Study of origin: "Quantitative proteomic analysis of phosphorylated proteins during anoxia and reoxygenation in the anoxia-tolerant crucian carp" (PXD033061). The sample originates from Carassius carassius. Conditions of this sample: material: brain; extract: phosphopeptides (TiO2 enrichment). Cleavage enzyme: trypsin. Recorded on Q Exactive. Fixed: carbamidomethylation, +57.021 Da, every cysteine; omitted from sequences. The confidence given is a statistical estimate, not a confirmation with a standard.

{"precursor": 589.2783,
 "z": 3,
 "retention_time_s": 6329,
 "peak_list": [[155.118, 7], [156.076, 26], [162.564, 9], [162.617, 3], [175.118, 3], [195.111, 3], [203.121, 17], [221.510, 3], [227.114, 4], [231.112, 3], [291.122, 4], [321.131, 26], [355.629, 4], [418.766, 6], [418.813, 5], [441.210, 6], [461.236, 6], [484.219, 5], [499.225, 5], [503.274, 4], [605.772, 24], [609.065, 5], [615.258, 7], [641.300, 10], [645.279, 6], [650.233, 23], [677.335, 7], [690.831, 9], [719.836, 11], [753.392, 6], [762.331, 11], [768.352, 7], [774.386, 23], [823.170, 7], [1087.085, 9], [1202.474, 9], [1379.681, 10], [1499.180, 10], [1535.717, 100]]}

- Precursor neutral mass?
  It comes to 1764.813 Da, via (m/z − 1.00728) × 3.

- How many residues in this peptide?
  Residue count: 16.

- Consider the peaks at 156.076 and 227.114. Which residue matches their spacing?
  The spacing of 71.038 matches alanine (A), whose residue mass is 71.037.

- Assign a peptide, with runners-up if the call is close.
  1. VMPPGMTMFPHVDVAH | 99%

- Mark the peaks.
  [(156.08, "y1"), (195.11, "int PP"), (203.12, "a2"), (227.11, "y2"), (231.11, "b2"), (441.21, "y4"), (461.24, "y8++"), (484.22, "int PPGMT"), (615.26, "int PPGMTM"), (677.34, "y6"), (719.84, "y13++"), (768.35, "y14++"), (774.39, "y7"), (1535.72, "y14")]

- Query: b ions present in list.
  b2.

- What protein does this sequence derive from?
  Sodium/potassium-transporting ATPase subunit beta (LOC113057876, A0A6P6L9I3, Carassius auratus), residues 136 to 151 (other genes whose proteins hold it: 2).

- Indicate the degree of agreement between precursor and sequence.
  Compared with the calculated m/z (589.2789), the error amounts to -1.1 ppm.